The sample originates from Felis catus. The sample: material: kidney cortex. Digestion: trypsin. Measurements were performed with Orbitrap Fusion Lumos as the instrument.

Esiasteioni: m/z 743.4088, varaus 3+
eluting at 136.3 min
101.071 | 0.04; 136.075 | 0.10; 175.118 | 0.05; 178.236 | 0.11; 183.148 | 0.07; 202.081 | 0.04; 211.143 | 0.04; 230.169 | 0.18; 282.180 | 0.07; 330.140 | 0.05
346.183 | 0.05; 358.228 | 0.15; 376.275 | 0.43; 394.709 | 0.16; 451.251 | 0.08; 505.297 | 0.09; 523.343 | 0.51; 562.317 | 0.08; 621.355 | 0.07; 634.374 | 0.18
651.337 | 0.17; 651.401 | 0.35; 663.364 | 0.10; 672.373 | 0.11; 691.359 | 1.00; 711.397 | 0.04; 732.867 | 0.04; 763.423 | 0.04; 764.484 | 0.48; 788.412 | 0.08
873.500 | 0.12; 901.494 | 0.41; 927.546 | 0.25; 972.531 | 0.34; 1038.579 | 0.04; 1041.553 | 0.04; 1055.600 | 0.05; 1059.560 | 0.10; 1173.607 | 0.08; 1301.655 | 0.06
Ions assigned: y1 = 376.275 | y2 = 523.343 | y3 = 651.401 | y4 = 764.484 | y5 = 927.546 | y6 = 1055.600 | b1 = 358.228 | b2 = 505.297 | b3 = 562.317 | b4 = 691.359 | b5 = 788.412 | b6 = 901.494 | b7 = 972.531 | b8 = 1059.560 | b9 = 1173.607 | b10 = 1301.655 | y3-NH3 = 634.374 | y6-NH3 = 1038.579 | b8-H2O = 1041.553 | a4 = 663.364 | a6 = 873.500 | internal PL-CO = 183.148 | internal SN = 202.081 | internal PL = 211.143 | internal PLA = 282.180 | internal SNQ = 330.140 | immonium Q = 101.071 | immonium Y = 136.075 | intact tag = 230.169
Possible peptides: {"[TMT6plex]-QFGEPLASNQYLQFK[TMT6plex]": "high"}
Modified residues: a TMT 6/10/11-plex tag on the N-terminus and a TMT 6/10/11-plex tag on K15 | Formula: C98[13C]8H160N22[15N]2O28 | Monoisotopic mass: 2227.2043 Da | Error: +0.1 ppm | Share of listed intensity explained: 86% | Backbone bonds with an ion: 14 of 14 | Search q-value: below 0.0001 | Source protein: Acyl-CoA dehydrogenase family member 8 (ACAD8, A0ABI7XAX1) | Measured neutral mass: 2227.205 Da | Order taken from the database: none